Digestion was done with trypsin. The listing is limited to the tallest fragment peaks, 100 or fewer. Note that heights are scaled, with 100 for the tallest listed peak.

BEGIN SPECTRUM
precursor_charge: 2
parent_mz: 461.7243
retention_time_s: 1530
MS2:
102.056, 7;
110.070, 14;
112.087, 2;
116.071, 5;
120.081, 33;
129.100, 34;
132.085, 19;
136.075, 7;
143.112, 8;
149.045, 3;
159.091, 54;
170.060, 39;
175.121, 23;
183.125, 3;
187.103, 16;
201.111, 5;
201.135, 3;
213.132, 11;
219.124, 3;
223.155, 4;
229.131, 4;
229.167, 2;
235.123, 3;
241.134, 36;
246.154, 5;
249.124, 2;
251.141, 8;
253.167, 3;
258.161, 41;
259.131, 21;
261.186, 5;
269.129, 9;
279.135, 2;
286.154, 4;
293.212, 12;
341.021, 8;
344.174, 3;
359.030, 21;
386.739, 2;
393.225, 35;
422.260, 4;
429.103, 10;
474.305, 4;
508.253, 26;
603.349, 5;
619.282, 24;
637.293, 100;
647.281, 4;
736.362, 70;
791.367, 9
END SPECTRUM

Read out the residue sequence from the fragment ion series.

Precursor m/z = 461.7243, charge = 2+, neutral mass = 921.434 Da.

y series, C-terminal end first, starting from the mass of water plus a proton (19.018):
y1 175.121: +156.103 = R
y2 246.154: +71.033 = A
y3 393.225: +147.071 = F
y4 508.253: +115.028 = D
y5 637.293: +129.040 = E
y6 736.362: +99.069 = V
Subtracting the last y ion from MH+: 186.08 = W

It matches WVEDFAR, which is 921.434 Da by calculation.

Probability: 99%
Peak identities: 175.121 y1; 246.154 y2; 393.225 y3; 508.253 y4; 637.293 y5; 736.362 y6; 286.154 b2; 229.131 y2-NH3; 619.282 y5-H2O; 258.161 a2; 102.056 Imm-E; 112.087 Imm-R-NH3; 120.081 Imm-F; 159.091 Imm-W